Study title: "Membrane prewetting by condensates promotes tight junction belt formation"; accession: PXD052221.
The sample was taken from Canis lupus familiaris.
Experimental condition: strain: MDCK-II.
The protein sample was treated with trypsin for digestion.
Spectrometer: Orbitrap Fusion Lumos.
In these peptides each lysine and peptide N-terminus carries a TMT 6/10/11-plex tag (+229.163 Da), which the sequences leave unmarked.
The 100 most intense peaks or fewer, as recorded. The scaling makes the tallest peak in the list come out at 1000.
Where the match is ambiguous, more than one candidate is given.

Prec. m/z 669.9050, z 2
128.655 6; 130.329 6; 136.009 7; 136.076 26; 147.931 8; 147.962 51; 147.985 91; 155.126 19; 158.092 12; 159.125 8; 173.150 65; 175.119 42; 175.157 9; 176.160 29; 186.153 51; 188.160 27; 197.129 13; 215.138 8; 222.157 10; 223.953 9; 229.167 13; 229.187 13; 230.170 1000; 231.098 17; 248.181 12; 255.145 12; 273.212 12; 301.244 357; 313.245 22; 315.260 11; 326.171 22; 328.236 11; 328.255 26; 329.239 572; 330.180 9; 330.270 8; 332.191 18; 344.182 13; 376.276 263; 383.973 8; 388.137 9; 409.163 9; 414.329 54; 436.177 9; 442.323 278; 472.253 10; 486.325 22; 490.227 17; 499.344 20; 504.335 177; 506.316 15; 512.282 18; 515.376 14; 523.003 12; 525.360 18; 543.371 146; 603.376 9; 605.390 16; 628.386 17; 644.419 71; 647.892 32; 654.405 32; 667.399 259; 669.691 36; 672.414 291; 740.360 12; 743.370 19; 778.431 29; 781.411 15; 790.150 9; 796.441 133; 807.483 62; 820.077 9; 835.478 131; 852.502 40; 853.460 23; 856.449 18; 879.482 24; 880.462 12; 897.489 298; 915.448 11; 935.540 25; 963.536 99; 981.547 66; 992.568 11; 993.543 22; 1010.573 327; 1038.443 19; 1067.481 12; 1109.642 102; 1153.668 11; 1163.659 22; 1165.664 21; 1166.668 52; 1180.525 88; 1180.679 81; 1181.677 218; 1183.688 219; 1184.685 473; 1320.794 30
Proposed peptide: VITEYQK
Reliability: high, 99%
Elemental formula: C56[13C]8H105N11[15N]2O17 | Monoisotopic mass: 1337.7960 Da | Precursor error: -0.4 ppm | Matched intensity: 67% | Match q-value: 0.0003 | Species: Canis lupus | Residues whose order the peaks leave open: none
Explained peaks: 376.276 [y1] | 504.335 [y2] | 667.399 [y3] | 796.441 [y4] | 897.489 [y5] | 1010.573 [y6] | 329.239 [b1] | 442.323 [b2] | 543.371 [b3] | 672.414 [b4] | 835.478 [b5] | 963.536 [b6] | 486.325 [y2-18] | 778.431 [y4-18] | 879.482 [y5-18] | 880.462 [y5-17] | 992.568 [y6-18] | 993.543 [y6-17] | 525.360 [b3-18] | 654.405 [b4-18] | 301.244 [a1] | 414.329 [a2] | 515.376 [a3] | 644.419 [a4] | 807.483 [a5] | 935.540 [a6] | 197.129 [internal IT-18] | 215.138 [internal IT] | 231.098 [internal TE] | 326.171 [internal ITE-18] | 344.182 [internal ITE] | 136.076 [immonium Y] | 230.170 [whole tag]